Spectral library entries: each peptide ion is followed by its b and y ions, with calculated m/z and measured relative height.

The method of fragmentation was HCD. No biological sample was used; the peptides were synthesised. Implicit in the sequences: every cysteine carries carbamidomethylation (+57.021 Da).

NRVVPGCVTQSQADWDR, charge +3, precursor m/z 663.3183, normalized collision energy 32
[
175.119;38 <y1>
271.151;5 <b2>
283.674;3 <b5^2>
290.146;10 <y2>
370.220;7 <b3>
392.200;15 <b7^2>
441.734;4 <b8^2>
469.288;100 <b4>
476.225;35 <y3>
492.258;14 <b9^2>
556.287;4 <b10^2>
591.252;21 <y4>
599.803;3 <b11^2>
623.362;18 <b6>
662.289;40 <y5>
699.351;2 <b13^2>
760.333;5 <y13^2>
783.393;50 <b7>
790.348;22 <y6>
859.402;6 <y15^2>
877.380;63 <y7>
882.461;21 <b8>
937.452;2 <y16^2>
983.509;11 <b9>
1005.438;21 <y8>
1106.486;29 <y9>
1111.568;4 <b10>
1198.600;2 <b11>
1205.555;4 <y10>
]

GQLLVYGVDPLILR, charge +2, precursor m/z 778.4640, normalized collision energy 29
[
175.119;4 <y1>
186.087;51 <b2>
288.203;8 <y2>
299.171;91 <b3>
401.287;3 <y3>
412.255;41 <b4>
413.263;4 <y7^2>
511.324;27 <b5>
523.306;3 <y9^2>
572.840;1 <y10^2>
611.424;64 <y5>
674.387;7 <b6>
726.451;18 <y6>
731.409;3 <b7>
825.519;10 <y7>
830.477;2 <b8>
882.541;62 <y8>
1045.604;100 <y9>
1144.672;44 <y10>
1257.757;15 <y11>
1370.841;3 <y12>
]

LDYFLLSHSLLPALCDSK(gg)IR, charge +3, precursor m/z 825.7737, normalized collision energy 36
[
175.119;19 <y1>
229.118;17 <b2>
288.203;11 <y2>
392.182;12 <b3>
446.719;4 <y6^2>
530.341;5 <y3>
539.250;11 <b4>
587.306;19 <y9^2>
617.373;52 <y4>
652.334;10 <b5>
732.400;39 <y5>
852.450;4 <b7>
892.431;77 <y6>
989.509;11 <b8>
1005.515;48 <y7>
1076.541;65 <b9>
1173.604;100 <y9>
1189.625;22 <b10>
1286.688;11 <y10>
1302.709;21 <b11>
1399.762;5 <b12>
1486.805;5 <y12>
]

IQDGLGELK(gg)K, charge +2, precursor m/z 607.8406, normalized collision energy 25
[
147.113;7 <y1>
242.150;40 <b2>
357.177;12 <b3>
389.251;7 <y2>
414.198;8 <b4>
487.269;2 <y8^2>
502.335;7 <y3>
527.282;5 <b5>
551.299;19 <y9^2>
631.377;5 <y4>
688.399;39 <y5>
713.346;3 <b7>
801.483;6 <y6>
858.504;22 <y7>
973.531;100 <y8>
1068.568;7 <b9>
1101.590;6 <y9>
]